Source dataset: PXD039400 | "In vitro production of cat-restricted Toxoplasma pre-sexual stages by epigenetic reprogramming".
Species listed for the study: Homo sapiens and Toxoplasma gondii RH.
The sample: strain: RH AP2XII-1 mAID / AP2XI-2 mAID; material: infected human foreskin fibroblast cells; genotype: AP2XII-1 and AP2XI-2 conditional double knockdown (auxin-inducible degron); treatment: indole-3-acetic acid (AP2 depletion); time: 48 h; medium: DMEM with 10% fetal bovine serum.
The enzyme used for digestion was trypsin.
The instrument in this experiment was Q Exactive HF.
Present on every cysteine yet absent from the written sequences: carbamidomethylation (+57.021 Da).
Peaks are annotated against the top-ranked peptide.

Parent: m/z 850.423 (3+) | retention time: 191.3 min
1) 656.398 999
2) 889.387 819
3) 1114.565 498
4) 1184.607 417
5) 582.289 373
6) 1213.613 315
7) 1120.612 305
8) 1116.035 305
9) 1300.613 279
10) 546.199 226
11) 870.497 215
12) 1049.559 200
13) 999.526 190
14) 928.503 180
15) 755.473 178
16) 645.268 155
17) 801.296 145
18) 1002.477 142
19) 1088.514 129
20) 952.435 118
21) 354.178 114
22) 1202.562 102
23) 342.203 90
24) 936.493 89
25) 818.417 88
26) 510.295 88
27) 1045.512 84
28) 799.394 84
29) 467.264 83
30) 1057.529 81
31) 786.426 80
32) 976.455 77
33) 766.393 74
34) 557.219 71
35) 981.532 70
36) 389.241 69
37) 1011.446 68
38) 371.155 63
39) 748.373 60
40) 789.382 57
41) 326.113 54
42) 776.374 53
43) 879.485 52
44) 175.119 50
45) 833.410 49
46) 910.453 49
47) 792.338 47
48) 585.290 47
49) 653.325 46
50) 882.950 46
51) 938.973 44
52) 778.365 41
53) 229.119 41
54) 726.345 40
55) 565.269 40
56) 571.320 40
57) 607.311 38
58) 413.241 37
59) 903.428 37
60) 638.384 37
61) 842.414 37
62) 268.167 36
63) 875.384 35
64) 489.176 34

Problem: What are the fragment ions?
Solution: {"b2": 229.119, "internal-PGL": 268.167, "b3": 342.203, "internal-PQQ": 354.178, "internal-DPSA": 371.155, "y3": 389.241, "b4": 413.241, "internal-PQQI": 467.264, "b5": 510.295, "internal-PSADAD": 557.219, "internal-PQQID": 582.289, "y6-H2O": 638.384, "y6": 656.398, "y7": 755.473, "y15++": 778.365, "y8": 870.497, "b8": 879.485, "y9-H2O": 981.532, "y9": 999.526, "y10": 1114.565, "y12": 1300.613}

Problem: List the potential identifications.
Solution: LDLAPQQIDPSADADEDVPGLLEK
Assignment confidence: fairly confident